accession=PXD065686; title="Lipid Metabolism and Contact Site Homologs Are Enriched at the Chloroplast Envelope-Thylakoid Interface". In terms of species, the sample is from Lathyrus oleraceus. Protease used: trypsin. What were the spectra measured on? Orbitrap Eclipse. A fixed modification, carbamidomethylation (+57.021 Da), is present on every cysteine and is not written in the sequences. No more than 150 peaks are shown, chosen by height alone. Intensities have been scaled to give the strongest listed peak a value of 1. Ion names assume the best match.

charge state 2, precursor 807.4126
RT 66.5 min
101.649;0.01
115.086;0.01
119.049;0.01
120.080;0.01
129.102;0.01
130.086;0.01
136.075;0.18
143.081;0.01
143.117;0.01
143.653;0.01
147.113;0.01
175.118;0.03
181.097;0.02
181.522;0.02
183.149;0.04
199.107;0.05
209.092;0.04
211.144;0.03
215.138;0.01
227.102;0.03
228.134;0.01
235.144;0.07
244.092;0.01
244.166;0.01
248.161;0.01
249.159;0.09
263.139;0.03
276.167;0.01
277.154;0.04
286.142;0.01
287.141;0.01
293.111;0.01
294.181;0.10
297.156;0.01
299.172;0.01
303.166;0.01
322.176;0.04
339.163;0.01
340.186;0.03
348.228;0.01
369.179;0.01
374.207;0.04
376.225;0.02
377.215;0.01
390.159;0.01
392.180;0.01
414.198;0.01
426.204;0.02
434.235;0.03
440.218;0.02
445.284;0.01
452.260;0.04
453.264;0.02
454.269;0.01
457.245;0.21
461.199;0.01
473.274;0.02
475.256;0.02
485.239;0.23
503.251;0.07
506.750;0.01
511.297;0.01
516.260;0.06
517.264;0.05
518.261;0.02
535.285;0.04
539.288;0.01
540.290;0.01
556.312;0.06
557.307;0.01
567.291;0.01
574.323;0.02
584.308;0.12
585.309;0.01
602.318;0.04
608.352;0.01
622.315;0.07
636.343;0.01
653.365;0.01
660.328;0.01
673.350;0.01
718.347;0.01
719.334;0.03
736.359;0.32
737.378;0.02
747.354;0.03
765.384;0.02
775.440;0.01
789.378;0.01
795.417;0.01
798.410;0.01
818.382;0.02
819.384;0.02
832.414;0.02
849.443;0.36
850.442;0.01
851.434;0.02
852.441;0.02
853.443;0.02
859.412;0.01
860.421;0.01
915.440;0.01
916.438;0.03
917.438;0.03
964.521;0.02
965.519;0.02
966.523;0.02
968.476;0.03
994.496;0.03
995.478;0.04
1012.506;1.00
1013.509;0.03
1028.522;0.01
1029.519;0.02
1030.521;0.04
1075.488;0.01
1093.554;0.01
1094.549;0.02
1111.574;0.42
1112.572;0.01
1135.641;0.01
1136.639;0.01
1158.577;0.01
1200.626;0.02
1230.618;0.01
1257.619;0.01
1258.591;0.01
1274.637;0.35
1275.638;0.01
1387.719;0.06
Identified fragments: y1 +R 175.118, y2 +T 276.167, y3 +T 377.215, y4 +G 434.235, y5 +T 535.285, y6 +S 622.315, y7 +N 736.359, y8 +I 849.443, y9 +Y 1012.506, y10 +V 1111.574, y11 +Y 1274.637, y12 +I 1387.719, b2 +EP 227.102, b3 +I 340.186, b4 +Y 503.251, b5 +V 602.318, b6 +Y 765.384, y5-NH3 518.261, y7-H2O 718.347, y7-NH3 719.334, y8-NH3 832.414, y9-H2O 994.496, y9-NH3 995.478, y10-H2O 1093.554, y10-NH3 1094.549, y11-NH3 1257.619, b2-H2O 209.092, b3-H2O 322.176, b4-H2O 485.239, b5-H2O 584.308, a2 199.107, a4 475.256, a5 574.323, precursor-H2O++ 798.410, int. PI-CO 183.149, int. PI 211.144, int. IN 228.134, int. YV-CO 235.144, int. IY-CO 249.159, int. YV 263.139, int. IY 277.154, int. PIY 374.207, int. IYV 376.225, int. YVY 426.204, int. PIYV 473.274, int. IYVY 539.288, int. PIYVY 636.343, immonium Y 136.075, int. IYVY isotope 540.290, b5-H2O isotope 585.309, y8 isotope 850.442, y9 isotope 1013.509, y10 isotope 1112.572, y11 isotope 1275.638
Best match: EPIYVYINSTGTTR
ID confidence: 99%
Modifications: none
Molecular formula: C72H112N18O24
Source protein: ATP-dependent Clp protease proteolytic subunit (KIW84_030541, A0A9D5AWC5)
Observed mass: 1612.811 Da
Likely interfering peptide: GLDQGILGGEGVPPM[Oxidation]R (2+, m/z 806.41): b3 286.142, b4 414.198, y4 516.260, y9 915.440, y10 1028.522